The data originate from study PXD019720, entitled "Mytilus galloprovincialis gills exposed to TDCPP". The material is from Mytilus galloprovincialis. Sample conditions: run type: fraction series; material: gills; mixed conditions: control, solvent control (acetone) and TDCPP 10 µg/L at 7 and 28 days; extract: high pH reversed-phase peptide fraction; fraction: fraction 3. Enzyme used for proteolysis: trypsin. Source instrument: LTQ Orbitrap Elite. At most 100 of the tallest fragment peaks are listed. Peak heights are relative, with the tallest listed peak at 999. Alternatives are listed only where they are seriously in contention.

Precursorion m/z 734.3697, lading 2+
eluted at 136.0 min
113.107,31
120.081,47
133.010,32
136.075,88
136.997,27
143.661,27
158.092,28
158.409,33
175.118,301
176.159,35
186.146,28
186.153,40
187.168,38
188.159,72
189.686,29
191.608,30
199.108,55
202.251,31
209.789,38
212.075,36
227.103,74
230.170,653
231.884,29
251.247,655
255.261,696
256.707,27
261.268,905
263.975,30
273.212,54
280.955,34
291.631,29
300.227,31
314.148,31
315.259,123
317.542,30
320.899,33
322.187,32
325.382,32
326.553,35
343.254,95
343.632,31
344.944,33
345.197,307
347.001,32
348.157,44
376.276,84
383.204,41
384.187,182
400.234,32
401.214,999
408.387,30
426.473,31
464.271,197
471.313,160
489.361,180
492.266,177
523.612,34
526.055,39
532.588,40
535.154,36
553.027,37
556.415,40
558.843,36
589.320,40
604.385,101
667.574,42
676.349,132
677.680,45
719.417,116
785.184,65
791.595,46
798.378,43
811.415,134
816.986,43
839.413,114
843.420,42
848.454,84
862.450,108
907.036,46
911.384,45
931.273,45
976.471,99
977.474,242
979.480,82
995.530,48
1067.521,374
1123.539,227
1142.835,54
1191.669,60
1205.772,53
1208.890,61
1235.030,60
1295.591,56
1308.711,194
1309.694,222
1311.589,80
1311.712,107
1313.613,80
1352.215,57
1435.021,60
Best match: (+229.16)-DFPSYLDPER - high
Formula: C64[13C]4H99N14[15N]O21 | Calculated mass: 1466.7244 Da | Precursor error: +0.3 ppm | Intensity explained: 38% | Protein: Uncharacterized protein (MGAL_10B026103, A0A8B6G582) | Organism: Mytilus galloprovincialis | Observed mass: 1466.725 Da | Order not fixed by the main ion series: L6-D7, P8-E9
Ions assigned: 120.08 = imm. F, 136.08 = imm. Y, 158.09 = y(1)-17, 175.12 = y(1), 230.17 = tag ion, 345.20 = b(1), 348.16 = PSY internal, 383.20 = y(3)-18, 384.19 = y(3)-17, 401.21 = y(3), 464.27 = a(2), 492.27 = b(2), 589.32 = b(3), 676.35 = b(4), 811.42 = a(5), 839.41 = b(5), 976.47 = y(8), 1067.52 = b(7), 1123.54 = y(9)